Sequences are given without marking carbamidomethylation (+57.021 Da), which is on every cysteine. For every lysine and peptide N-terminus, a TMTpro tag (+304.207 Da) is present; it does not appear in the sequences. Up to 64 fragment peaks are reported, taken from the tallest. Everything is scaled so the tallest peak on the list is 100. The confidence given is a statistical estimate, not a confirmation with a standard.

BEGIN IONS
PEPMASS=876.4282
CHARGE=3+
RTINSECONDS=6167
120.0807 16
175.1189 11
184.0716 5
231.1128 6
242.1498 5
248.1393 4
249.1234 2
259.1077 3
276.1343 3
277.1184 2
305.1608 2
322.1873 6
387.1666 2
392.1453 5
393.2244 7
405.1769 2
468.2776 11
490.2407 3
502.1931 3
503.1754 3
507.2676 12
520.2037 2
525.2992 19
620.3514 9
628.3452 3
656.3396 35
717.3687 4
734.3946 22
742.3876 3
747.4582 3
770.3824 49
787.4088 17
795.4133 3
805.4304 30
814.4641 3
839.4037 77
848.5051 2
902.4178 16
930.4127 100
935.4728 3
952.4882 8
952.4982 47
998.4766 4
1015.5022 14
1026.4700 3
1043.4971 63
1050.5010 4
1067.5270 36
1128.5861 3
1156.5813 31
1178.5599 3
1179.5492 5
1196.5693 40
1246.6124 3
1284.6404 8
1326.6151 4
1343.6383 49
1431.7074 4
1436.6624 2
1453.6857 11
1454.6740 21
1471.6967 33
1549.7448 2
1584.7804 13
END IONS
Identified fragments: 175.12 y1 +R, 322.19 y2 +F, 393.22 y3 +A, 507.27 y4 +N, 620.35 y5 +L, 734.39 y6 +N, 805.43 y7 +A, 952.50 y8 +F, 1067.53 y9 +D, 1196.57 y10 +E, 1343.64 y11 +F, 1471.70 y12 +Q, 1584.78 y13 +I, 468.28 b1 +Y, 525.30 b2 +G, 656.34 b3 +M, 770.38 b4 +N, 930.41 b5 +C, 1043.50 b6 +L, 1156.58 b7 +I, 1284.64 b8 +Q, 1431.71 b9 +F, 305.16 y2-NH3, 490.24 y4-NH3, 717.37 y6-NH3, 935.47 y8-NH3, 1050.50 y9-NH3, 1178.56 y10-H2O, 1179.55 y10-NH3, 1326.62 y11-NH3, 1453.69 y12-H2O, 1454.67 y12-NH3, 1026.47 b6-NH3, 628.35 a3, 742.39 a4, 902.42 a5, 1015.50 a6, 1128.59 a7, 242.15 int. IQ, 248.14 int. QF-CO, 249.12 int. FE-CO, 259.11 int. FE-H2O, 276.13 int. QF, 277.12 int. FE, 387.17 int. QFE-H2O, 392.15 int. FED, 405.18 int. QFE, 520.20 int. QFED, 120.08 imm F
Peptide candidates:
  YGMNCLIQFEDFANLNAFR 99%
PTMs: only the fixed ones | Calculated mass: 2626.2633 Da | Error: -0.2 ppm | Bonds covered: 18 of 18 | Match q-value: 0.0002 | From protein: NADP-dependent malic enzyme (Me1, P13697) | Measured neutral mass: 2626.263 Da

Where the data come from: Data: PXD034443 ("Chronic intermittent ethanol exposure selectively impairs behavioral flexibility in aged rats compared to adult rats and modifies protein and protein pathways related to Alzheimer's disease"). The origin of the sample is Rattus norvegicus. Conditions of this sample: material: hippocampus; time: young adult (8 weeks old at start); tmt mix: ethanol gavage and water gavage rats; fraction: 12. Digestion: trypsin. Measurements were performed with Q Exactive HF as the instrument.